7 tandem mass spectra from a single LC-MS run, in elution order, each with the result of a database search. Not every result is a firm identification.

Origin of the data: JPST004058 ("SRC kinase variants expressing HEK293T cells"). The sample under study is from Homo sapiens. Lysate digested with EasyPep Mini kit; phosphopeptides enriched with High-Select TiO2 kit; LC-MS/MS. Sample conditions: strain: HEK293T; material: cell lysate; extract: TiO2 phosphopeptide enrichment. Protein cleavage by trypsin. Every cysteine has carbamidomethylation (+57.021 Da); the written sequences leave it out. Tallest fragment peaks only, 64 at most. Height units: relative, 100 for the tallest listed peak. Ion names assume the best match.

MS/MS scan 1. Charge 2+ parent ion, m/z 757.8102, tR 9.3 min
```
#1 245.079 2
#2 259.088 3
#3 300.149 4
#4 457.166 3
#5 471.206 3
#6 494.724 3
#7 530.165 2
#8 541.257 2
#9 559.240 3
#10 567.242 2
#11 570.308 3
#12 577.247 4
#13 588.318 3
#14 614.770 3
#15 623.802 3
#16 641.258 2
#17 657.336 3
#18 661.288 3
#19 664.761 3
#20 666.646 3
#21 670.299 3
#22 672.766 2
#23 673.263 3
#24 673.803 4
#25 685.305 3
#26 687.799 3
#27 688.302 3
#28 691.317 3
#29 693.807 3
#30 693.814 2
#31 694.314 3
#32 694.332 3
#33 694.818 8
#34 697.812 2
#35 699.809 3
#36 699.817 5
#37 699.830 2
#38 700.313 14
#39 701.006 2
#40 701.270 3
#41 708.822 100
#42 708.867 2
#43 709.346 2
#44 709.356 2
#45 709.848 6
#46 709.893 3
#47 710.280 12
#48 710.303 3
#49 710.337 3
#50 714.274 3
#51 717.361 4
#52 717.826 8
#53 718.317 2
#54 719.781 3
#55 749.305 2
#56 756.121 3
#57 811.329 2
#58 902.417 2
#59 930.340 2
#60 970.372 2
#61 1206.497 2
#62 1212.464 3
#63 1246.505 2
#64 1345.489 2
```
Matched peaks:
* 588.318 = y4
* 717.361 = y5 +E
* 672.766 = y10^2
* 1212.464 = b10
* 570.308 = y4-H2O
* 494.724 = y8-H3PO4^2
* 559.240 = y9-H3PO4^2
* 1246.505 = y10-H3PO4
* 708.822 = prec-H3PO4^2
* 749.305 = prec-NH3^2
* 673.263 = y10^2 isotope
Likeliest peptide: AVEESS[Phospho]DEERQR, probability 0.55; AVEES[Phospho]SDEERQR, probability 0.45

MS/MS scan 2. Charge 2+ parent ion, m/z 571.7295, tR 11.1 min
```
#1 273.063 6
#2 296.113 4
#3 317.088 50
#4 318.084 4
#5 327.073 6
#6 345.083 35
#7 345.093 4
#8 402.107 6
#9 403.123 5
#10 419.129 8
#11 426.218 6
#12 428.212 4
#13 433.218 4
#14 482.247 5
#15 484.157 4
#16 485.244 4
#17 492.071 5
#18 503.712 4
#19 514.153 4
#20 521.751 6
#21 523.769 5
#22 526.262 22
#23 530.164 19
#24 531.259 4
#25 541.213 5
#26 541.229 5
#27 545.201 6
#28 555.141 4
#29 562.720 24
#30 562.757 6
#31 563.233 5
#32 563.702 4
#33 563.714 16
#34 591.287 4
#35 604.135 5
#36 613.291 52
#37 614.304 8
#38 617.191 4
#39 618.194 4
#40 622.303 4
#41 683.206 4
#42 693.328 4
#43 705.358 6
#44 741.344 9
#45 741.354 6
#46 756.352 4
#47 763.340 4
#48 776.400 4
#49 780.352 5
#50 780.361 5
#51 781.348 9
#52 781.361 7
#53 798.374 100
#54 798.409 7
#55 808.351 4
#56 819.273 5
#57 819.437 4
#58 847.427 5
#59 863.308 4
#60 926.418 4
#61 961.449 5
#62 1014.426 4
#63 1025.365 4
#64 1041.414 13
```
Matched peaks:
* 526.262 = y4
* 613.291 = y5 +S
* 741.354 = y6 +Q
* 798.374 = y7 +G
* 1041.414 = y8 +Y[Phospho]
* 345.083 = b2 +TY[Phospho]
* 402.107 = b3 +G
* 530.164 = b4 +Q
* 617.191 = b5 +S
* 780.361 = y7-H2O
* 781.348 = y7-NH3
* 327.073 = b2-H2O
* 317.088 = a2
* 562.720 = prec-H2O^2
Likeliest peptide: TY[Phospho]GQSTYSR, probability 0.99
Modified residues: phosphorylation on Y2 | Chemical formula: C45H68N13O20P | Monoisotopic mass: 1141.4441 Da | Precursor mass error: +0.3 ppm | Intensity explained: 58% | Cleavages seen: 5 of 8 | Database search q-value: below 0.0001

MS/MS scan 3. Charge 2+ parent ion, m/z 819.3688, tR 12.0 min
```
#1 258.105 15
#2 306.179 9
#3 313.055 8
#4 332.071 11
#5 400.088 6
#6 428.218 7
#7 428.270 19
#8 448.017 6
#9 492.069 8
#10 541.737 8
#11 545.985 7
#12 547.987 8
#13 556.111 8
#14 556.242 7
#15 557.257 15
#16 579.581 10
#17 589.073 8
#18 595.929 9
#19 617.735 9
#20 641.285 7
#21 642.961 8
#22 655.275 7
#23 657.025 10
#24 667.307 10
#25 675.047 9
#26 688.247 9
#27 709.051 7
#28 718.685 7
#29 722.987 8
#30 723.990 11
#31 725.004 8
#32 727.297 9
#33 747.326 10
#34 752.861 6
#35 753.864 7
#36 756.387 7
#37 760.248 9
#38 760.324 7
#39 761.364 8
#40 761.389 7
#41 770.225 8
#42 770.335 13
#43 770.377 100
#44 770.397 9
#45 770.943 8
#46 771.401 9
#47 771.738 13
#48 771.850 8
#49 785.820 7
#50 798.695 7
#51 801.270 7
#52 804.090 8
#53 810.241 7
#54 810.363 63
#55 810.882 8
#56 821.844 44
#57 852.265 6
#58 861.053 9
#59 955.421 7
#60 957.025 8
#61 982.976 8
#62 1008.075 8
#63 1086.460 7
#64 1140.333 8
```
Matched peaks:
* 428.270 = y3 +PRR
* 641.285 = y11^2
* 428.218 = b4
* 557.257 = b5 +E
* 667.307 = b6-H2O
* 770.377 = prec-H3PO4^2
* 810.363 = prec-H2O^2
Likeliest peptide: EVQAEQPSSSS[Phospho]PRR, probability 0.70; EVQAEQPSSS[Phospho]SPRR, probability 0.05; EVQAEQPSS[Phospho]SSPRR, probability 0.05; EVQAEQPS[Phospho]SSSPRR, probability 0.05

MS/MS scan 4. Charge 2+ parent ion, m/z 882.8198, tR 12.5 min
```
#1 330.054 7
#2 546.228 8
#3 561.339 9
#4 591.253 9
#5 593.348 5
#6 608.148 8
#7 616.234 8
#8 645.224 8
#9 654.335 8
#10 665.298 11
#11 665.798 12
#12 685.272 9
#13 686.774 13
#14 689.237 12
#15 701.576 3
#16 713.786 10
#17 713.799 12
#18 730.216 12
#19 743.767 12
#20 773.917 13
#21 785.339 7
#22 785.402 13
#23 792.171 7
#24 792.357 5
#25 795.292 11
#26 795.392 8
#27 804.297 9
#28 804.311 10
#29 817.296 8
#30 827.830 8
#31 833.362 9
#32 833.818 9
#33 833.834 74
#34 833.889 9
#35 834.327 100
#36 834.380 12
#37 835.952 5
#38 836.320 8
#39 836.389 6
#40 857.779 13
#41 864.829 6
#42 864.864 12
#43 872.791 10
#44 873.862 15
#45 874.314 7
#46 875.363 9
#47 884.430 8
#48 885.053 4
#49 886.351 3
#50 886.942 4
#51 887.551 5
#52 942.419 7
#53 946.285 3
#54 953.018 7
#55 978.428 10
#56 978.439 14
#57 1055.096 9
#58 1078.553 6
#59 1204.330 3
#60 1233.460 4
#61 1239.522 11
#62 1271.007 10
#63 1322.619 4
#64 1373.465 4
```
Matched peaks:
* 792.357 = y6
* 978.428 = y8 +GE
* 713.786 = y12^2
* 1204.330 = b11
* 689.237 = b7-H3PO4
* 833.834 = prec-H3PO4^2
* 874.314 = prec-NH3^2
Likeliest peptide: GNS[Phospho]PPSS[Phospho]GEACREEK, probability 0.65; GNS[Phospho]PPS[Phospho]SGEACREEK, probability 0.20

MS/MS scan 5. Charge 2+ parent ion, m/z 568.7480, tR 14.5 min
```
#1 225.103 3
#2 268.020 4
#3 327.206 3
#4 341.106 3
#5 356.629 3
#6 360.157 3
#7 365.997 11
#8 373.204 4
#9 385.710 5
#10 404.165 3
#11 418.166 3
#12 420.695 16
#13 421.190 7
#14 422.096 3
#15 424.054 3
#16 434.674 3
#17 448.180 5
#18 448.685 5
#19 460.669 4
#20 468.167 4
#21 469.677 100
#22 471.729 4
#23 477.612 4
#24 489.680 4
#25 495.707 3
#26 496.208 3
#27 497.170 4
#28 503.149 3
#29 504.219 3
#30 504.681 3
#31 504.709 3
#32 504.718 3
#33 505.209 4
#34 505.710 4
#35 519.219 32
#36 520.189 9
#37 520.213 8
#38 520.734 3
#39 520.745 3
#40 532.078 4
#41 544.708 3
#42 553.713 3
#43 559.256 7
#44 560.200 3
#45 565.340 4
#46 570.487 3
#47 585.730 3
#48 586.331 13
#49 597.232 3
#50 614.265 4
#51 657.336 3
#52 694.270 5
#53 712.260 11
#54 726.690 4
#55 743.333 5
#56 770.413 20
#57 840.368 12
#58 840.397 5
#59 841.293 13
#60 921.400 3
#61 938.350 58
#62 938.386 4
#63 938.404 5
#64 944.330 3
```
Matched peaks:
* 373.204 = y3 +PEK
* 597.232 = y5 +GS[Phospho]
* 712.260 = y6 +D
* 356.629 = y6^2
* 841.293 = y7 +E
* 938.350 = y8 +P
* 469.677 = y8^2
* 519.219 = y9^2 +V
* 743.333 = y7-H3PO4
* 840.368 = y8-H3PO4
* 420.695 = y8-H3PO4^2
* 460.669 = y8-H2O^2
Likeliest peptide: VVPEDGS[Phospho]PEK, probability 0.99
Modified residues: phosphorylation on S7 | Chemical formula: C45H74N11O21P | Monoisotopic mass: 1135.4798 Da | Precursor mass error: +1.4 ppm | Intensity explained: 52% | Cleavages seen: 6 of 9 | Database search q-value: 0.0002

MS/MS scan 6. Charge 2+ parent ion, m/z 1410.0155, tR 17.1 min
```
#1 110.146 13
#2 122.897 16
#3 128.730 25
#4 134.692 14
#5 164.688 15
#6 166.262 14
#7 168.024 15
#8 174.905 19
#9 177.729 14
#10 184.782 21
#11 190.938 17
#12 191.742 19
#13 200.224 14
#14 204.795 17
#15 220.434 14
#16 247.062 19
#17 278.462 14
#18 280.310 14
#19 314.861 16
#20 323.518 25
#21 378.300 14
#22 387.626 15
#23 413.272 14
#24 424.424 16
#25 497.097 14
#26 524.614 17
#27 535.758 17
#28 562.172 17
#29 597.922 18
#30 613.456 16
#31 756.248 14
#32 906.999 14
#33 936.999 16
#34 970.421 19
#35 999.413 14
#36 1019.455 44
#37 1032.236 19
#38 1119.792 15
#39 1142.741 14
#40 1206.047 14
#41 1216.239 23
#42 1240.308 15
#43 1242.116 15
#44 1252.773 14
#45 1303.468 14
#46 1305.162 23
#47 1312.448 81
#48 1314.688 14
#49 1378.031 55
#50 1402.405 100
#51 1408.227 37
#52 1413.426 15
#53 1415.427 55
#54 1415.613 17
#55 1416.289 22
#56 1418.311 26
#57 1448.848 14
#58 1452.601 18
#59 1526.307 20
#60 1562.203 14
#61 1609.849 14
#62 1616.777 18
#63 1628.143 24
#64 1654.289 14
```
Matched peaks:
* 1019.455 = y9
* 756.248 = b5
* 1312.448 = b11
Likeliest peptide: T[Phospho]CEERPAEDGSDEEDPDSM[Oxidation]EAPTR, probability 0.55

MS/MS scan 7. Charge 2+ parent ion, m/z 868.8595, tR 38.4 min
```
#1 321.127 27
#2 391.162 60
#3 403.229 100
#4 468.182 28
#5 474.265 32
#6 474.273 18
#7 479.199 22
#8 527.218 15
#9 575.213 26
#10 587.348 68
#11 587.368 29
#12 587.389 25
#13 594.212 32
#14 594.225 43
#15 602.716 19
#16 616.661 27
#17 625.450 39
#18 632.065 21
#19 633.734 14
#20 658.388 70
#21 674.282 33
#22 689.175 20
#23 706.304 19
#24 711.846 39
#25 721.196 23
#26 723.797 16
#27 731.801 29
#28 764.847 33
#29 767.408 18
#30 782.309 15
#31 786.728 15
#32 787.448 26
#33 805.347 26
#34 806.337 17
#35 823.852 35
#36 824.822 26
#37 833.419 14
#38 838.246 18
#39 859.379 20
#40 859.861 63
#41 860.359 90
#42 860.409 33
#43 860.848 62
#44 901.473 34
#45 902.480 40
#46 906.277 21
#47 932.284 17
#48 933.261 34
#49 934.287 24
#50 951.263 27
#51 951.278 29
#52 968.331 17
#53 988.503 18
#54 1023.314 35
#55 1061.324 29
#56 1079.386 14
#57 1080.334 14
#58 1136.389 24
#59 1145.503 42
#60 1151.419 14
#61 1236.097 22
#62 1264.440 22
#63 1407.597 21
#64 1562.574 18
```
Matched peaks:
* 403.229 = y3 +DIR
* 474.265 = y4 +A
* 587.348 = y5 +L
* 658.388 = y6 +A
* 901.473 = y8 +DQ
* 391.162 = b4
* 951.278 = b8
* 824.822 = y14-NH3^2
* 575.213 = b6-H2O
* 933.261 = b8-H2O
* 1061.324 = b9-H2O
* 859.861 = prec-H2O^2
* 860.359 = prec-NH3^2
Likeliest peptide: AGFDSDY[Phospho]DQALADIR, probability 0.90; AGFDS[Phospho]DYDQALADIR, probability 0.05
Modified residues: phosphorylation on Y7 | Chemical formula: C71H106N19O30P | Monoisotopic mass: 1735.7091 Da | Precursor mass error: -2.7 ppm | Intensity explained: 34% | Cleavages seen: 7 of 14